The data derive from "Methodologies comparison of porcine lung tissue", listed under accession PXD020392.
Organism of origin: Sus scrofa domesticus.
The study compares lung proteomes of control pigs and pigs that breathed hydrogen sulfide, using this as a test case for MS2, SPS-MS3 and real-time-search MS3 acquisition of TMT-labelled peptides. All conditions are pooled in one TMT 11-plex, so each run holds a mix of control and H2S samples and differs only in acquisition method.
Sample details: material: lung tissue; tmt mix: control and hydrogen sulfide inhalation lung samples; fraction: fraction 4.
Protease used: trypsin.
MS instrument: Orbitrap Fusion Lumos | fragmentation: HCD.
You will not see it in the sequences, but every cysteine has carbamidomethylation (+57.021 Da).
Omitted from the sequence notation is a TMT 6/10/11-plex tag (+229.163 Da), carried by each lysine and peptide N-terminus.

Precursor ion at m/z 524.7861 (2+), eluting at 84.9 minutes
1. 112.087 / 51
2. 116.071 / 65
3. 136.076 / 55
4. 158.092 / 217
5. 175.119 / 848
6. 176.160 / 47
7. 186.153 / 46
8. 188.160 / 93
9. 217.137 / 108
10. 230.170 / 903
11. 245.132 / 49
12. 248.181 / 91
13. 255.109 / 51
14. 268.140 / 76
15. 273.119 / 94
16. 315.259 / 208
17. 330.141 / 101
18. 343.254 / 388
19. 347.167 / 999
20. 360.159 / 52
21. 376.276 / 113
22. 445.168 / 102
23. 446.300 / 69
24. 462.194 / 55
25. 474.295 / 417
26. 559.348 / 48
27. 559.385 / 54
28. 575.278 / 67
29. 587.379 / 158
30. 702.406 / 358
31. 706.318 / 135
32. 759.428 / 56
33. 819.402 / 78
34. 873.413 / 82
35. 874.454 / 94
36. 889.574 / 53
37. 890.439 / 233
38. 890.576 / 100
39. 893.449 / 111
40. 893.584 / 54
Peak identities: 175.12 y1 +R; 347.17 y3 +GD; 462.19 y4 +D; 575.28 y5 +L; 706.32 y6 +M; 343.25 b1 +L; 474.30 b2 +M; 587.38 b3 +L; 702.41 b4 +D; 759.43 b5 +G; 874.45 b6 +D; 158.09 y1-NH3; 273.12 y2-NH3; 330.14 y3-NH3; 445.17 y4-NH3; 315.26 a1; 446.30 a2; 559.39 a3; 217.14 int. ML-CO; 245.13 int. ML; 360.16 int. MLD; 112.09 imm R-NH3; 230.17 whole tag
First choice: LMLDGDR (0.99)
Modified residues: only the fixed ones; Molecular formula: C41[13C]4H78N11[15N]O14S; Calculated mass: 1047.5586 Da; Share of listed intensity explained: 80%; Bonds covered: 6 of 6; Measured neutral mass: 1047.558 Da